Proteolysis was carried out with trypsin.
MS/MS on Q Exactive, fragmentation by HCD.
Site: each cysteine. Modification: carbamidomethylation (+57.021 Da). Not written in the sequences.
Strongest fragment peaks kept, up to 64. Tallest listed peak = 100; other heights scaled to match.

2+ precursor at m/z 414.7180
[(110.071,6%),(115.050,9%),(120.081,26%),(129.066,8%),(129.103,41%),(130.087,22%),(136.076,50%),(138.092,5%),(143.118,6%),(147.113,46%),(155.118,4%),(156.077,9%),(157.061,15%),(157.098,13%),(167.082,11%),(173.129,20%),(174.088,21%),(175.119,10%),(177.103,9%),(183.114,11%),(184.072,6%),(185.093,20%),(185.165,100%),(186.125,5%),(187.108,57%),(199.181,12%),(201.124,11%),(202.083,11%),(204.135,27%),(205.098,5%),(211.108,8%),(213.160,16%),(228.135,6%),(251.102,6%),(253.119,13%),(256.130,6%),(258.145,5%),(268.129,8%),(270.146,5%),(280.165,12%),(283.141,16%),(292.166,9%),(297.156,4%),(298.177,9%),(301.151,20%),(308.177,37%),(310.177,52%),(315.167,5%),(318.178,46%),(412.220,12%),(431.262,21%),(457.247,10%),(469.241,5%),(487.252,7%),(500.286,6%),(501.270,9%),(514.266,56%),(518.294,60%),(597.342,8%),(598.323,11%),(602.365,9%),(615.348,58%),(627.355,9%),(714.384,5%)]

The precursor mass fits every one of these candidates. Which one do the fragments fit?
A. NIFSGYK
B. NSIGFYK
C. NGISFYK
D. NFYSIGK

(B)
Ion types: b and y; matched: 5 for A, 8 for B, 4 for C and 3 for D.

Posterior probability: 0.99
Matched peaks: [(514.266, "y4"), (310.177, "y2"), (136.076, "imm(Y)"), (147.113, "y1"), (129.103, "y1-H2O"), (120.081, "imm(F)"), (130.087, "y1-NH3"), (174.088, "a2"), (202.083, "b2"), (457.247, "y3"), (627.355, "y5"), (292.166, "y2-H2O"), (184.072, "b2-H2O"), (714.384, "y6"), (315.167, "b3"), (258.145, "int. SIG"), (297.156, "b3-H2O")]
Probable co-eluting peptide: VLPSLNGK (2+, m/z 414.25): y2 204.135, b2 213.160, y3 318.178, y4 431.262, y5 518.294, y6 615.348